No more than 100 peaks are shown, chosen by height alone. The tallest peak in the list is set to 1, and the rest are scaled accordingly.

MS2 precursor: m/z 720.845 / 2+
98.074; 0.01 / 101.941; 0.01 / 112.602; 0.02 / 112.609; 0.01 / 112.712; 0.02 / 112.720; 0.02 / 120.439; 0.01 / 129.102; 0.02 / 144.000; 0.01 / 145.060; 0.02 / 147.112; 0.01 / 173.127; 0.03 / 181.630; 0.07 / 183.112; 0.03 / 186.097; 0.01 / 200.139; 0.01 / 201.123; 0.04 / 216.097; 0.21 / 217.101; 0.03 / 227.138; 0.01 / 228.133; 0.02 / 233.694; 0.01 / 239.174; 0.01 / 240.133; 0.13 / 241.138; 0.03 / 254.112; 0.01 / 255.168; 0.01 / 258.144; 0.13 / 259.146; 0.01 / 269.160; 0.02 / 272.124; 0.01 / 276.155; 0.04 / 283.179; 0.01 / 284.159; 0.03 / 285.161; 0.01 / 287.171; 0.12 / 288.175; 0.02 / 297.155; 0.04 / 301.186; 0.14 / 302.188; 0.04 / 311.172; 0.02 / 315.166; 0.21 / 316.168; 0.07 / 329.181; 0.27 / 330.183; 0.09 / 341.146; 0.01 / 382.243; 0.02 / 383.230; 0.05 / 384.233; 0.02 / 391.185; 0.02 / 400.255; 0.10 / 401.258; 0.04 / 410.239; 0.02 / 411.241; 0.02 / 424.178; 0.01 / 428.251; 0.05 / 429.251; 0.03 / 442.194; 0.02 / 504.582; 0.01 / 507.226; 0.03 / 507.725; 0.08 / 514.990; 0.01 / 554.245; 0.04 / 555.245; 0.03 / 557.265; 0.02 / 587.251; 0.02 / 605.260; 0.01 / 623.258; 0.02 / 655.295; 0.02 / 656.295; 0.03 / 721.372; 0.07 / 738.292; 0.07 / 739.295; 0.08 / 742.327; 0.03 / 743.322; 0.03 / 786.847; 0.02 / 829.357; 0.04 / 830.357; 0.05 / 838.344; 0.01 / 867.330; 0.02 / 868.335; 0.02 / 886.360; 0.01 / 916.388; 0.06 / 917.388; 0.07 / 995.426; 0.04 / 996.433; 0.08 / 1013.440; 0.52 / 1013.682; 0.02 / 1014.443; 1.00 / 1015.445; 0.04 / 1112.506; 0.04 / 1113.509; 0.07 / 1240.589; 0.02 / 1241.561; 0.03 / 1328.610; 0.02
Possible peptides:
1. LSGAVPSSSTYDEK, 99%
Modifications: none | Bonds covered: 12 of 13 | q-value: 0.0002 | Order not shown by the fragments: L1-S2
Peaks accounted for:
m/z 147.112: y1
m/z 276.155: y2
m/z 391.185: y3
m/z 554.245: y4
m/z 655.295: y5
m/z 742.327: y6
m/z 829.357: y7
m/z 916.388: y8
m/z 1013.440: y9
m/z 507.226: y9 2+
m/z 1112.506: y10
m/z 1240.589: y12
m/z 201.123: b2
m/z 258.144: b3
m/z 329.181: b4
m/z 428.251: b5
m/z 129.102: y1-H2O
m/z 995.426: y9-H2O
m/z 183.112: b2-H2O
m/z 240.133: b3-H2O
m/z 311.172: b4-H2O
m/z 410.239: b5-H2O
m/z 173.127: a2
m/z 301.186: a4
m/z 400.255: a5
m/z 216.097: internal-SGA
m/z 228.133: internal-GAV
m/z 254.112: internal-PSS-H2O
m/z 272.124: internal-PSS
m/z 284.159: internal-VPS
m/z 315.166: internal-SGAV
m/z 217.101: internal-SGA iso1
m/z 241.138: b3-H2O iso1
m/z 259.146: b3 iso1
m/z 302.188: a4 iso1
m/z 316.168: internal-SGAV iso1
m/z 330.183: b4 iso1
m/z 401.258: a5 iso1
m/z 429.251: b5 iso1

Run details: The sample comes from Arabidopsis thaliana. Protease used: trypsin. Fragmentation: HCD; instrument: Orbitrap Fusion.